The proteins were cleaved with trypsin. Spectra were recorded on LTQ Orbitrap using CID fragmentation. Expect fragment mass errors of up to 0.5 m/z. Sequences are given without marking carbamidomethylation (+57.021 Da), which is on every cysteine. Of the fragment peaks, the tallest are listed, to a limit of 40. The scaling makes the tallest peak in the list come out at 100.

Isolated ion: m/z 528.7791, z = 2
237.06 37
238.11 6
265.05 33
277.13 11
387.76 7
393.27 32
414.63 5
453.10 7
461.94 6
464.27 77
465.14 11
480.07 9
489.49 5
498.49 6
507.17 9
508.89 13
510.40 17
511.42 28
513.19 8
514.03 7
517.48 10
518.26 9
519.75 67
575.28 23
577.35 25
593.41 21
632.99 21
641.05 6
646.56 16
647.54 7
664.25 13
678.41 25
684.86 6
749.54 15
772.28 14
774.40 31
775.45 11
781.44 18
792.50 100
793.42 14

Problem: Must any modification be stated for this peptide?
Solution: No, none to report.

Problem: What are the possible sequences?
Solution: TYNTLAFAR
Match confidence: confident, 99%

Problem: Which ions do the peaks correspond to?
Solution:
237.06: a2
265.05: b2
387.76: y7-18(2+)
393.27: y3
464.27: y4
465.14: y4 13C
480.07: b4
519.75: p-18(2+)
575.28: b5-18
577.35: y5
593.41: b5
664.25: b6
678.41: y6
792.50: y7

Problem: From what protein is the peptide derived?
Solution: Methionine aminopeptidase 2 (Tb10.70.6620, Q38C98), residues 394 to 402.

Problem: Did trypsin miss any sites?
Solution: None present.